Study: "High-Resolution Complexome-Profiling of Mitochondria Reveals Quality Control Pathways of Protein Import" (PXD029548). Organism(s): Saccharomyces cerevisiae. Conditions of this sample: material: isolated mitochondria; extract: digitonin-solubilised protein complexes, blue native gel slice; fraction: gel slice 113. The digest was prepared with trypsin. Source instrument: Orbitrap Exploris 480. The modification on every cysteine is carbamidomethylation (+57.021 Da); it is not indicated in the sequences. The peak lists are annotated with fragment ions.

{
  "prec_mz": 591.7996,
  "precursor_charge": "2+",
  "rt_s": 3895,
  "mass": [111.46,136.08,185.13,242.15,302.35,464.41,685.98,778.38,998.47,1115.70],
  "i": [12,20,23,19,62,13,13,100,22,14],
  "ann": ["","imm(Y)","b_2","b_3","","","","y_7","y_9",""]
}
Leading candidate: ALGYPGFSQSR (fairly high)
Mods: none
Monoisotopic mass: 1181.5829 Da
Matched intensity: 62%
Backbone bonds with an ion: 3 of 10
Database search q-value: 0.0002
Taxon: Saccharomyces cerevisiae
Neutral mass: 1181.585 Da